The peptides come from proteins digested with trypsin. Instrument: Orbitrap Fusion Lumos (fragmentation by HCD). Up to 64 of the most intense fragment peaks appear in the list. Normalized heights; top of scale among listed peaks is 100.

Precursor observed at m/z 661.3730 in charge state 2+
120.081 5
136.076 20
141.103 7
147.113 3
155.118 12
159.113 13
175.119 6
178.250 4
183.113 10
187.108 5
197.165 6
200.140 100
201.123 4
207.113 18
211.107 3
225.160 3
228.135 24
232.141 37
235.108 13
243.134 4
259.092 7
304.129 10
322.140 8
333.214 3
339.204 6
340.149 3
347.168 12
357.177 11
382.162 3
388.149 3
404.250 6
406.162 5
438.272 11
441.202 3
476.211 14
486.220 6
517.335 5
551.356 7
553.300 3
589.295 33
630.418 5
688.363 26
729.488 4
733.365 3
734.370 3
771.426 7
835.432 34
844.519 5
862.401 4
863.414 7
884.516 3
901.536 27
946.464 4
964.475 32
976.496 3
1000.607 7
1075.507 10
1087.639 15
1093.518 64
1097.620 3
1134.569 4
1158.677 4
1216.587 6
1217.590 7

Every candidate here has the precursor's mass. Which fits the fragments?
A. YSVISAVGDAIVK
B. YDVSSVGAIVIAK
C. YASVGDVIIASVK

Choice C, YASVGDVIIASVK. Match counts for b and y ions: 2 for A, 2 for B and 13 for C.

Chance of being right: 99%
Ion assignments: 136.08 is imm Y, 147.11 is y1, 207.11 is a2, 235.11 is b2, 304.13 is b3-H2O, 322.14 is b3, 333.21 is y3, 404.25 is y4, 517.34 is y5, 630.42 is y6, 729.49 is y7, 844.52 is y8, 884.52 is y9-NH3, 901.54 is y9, 1000.61 is y10, 1087.64 is y11, 1158.68 is y12
Probable second peptide in the scan: NIEEFVLEDGR [z=2] - 175.12 is y1, 228.14 is b2, 232.14 is y2, 347.17 is y3, 357.18 is b3, 476.21 is y4, 486.22 is b4, 589.30 is y5, 688.36 is y6, 835.43 is y7, 964.48 is y8, 1093.52 is y9